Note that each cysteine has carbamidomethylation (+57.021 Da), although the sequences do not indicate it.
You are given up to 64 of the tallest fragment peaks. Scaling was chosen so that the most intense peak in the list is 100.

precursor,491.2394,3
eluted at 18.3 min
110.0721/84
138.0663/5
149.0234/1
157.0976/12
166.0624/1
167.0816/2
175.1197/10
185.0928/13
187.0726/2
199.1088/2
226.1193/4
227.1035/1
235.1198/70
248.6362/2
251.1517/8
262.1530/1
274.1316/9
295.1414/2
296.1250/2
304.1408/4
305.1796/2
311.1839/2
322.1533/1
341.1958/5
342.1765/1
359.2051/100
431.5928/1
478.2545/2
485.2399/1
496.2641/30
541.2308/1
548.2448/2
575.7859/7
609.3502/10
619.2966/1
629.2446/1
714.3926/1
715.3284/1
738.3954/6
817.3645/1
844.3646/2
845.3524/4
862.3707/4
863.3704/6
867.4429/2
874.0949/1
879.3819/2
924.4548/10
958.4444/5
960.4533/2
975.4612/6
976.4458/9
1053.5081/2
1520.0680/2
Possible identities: {"HPSPQ[+0.9840]GEELHPSR": "high"}
Chemical formula: C62H94N20O22; Theoretical neutral mass: 1470.6852 Da; Precursor error: +7.6 ppm; Intensity explained: 89%; Protein's organism: Homo sapiens; Order taken from the database: H1-P2
Annotated peaks:
110.0721/84 Imm-H
138.0663/5 ?
149.0234/1 ?
157.0976/12 internal PS-CO
166.0624/1 ?
167.0816/2 internal PS-H2O
175.1197/10 y1
185.0928/13 internal PS
187.0726/2 internal Q[+0.9840]G
199.1088/2 internal PQ[+0.9840]-CO
226.1193/4 ?
227.1035/1 internal PQ[+0.9840]
235.1198/70 b2
248.6362/2 y4^2
251.1517/8 internal LH
262.1530/1 y2
274.1316/9 ?
295.1414/2 ?
296.1250/2 ?
304.1408/4 b3-H2O
305.1796/2 y5^2
311.1839/2 ?
322.1533/1 b3
341.1958/5 y3-H2O
342.1765/1 y3-NH3
359.2051/100 y3
431.5928/1 ?
478.2545/2 y4-H2O
485.2399/1 p-H2O^3
496.2641/30 y4
541.2308/1 ?
548.2448/2 b5
575.7859/7 y10^2
609.3502/10 y5
619.2966/1 y11^2
629.2446/1 ?
714.3926/1 ?
715.3284/1 ?
738.3954/6 y6
817.3645/1 ?
844.3646/2 ?
845.3524/4 b8-H2O
862.3707/4 ?
863.3704/6 b8
867.4429/2 y7
874.0949/1 ?
879.3819/2 ?
924.4548/10 y8
958.4444/5 b9-H2O
960.4533/2 ?
975.4612/6 ?
976.4458/9 b9
1053.5081/2 y9
1520.0680/2 ?

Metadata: Sample from Homo sapiens. Protein digestion was performed with trypsin. Fragmentation = HCD.